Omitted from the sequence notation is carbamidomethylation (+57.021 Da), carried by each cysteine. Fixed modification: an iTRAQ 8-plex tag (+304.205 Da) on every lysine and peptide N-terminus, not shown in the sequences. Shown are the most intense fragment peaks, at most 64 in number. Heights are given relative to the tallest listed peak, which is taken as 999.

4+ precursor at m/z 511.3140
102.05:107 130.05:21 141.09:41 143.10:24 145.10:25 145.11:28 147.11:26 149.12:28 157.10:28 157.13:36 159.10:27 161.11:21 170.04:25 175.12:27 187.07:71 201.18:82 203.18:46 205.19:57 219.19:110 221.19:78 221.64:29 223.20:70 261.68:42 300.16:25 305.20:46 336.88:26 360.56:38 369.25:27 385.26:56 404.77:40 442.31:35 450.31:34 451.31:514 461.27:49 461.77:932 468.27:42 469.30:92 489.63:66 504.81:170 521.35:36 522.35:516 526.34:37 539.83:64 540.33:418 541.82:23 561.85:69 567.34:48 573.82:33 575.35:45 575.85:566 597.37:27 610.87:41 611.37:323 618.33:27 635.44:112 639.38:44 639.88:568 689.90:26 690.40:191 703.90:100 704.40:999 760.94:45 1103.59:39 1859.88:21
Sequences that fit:
1. KAEAAAAGELAK | very strong, 99%
Modified residues: only the fixed ones | Formula: C69[13C]21H156N23[15N]3O26 | Calculated monoisotopic mass: 2041.2300 Da | Mass error: -1.5 ppm | Share of listed intensity explained: 62% | Bond coverage: 11 of 11 | Observed mass: 2041.227 Da
Fragment assignments: immonium E (102.05), int(GE) (187.07), y2++ (261.68), int(GEL) (300.16), whole tag (305.20), b1++ (369.25), b2++ (404.77), y1+ (451.31), b3++ (469.30), b4++ (504.81), y2+ (522.35), b5++ (540.33), b6-NH3++ (567.34), b6++ (575.85), b7++ (611.37), y3+ (635.44), b8++ (639.88), b9++ (704.40), b10++ (760.94)

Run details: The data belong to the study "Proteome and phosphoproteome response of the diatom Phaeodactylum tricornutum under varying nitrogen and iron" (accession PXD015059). Taxonomy: Phaeodactylum tricornutum. Experimental condition: material: cells; fraction: fraction 2. The experiment used LTQ Orbitrap Velos as its mass spectrometer.